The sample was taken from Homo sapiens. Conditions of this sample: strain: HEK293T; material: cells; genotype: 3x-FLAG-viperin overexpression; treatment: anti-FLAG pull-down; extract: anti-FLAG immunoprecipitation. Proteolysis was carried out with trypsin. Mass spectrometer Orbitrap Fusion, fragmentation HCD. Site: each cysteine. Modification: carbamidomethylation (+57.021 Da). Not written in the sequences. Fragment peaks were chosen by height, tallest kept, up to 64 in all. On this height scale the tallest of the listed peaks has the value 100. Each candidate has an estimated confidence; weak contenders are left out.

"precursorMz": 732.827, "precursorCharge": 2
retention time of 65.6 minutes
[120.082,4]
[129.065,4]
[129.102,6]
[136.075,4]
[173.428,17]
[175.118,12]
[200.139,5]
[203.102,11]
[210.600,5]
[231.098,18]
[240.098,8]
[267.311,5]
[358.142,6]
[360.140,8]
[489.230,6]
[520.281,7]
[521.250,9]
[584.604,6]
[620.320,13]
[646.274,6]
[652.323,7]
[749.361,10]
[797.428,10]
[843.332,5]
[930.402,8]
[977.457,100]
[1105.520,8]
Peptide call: TEEQPMEVSVCR, 0.99
Share of listed intensity explained: 65% | Bond coverage: 7 of 11 | Species: Homo sapiens | Residues whose order the peaks leave open: T1-E2, P5-M6, S9-C11
Interpreted peaks: 175.118 is y1 | 203.102 is a2 | 231.098 is b2 | 358.142 is int(PME) | 360.140 is b3 | 489.230 is y8²⁺ | 521.250 is y4 | 620.320 is y5 | 749.361 is y6 | 977.457 is y8 | 1105.520 is y9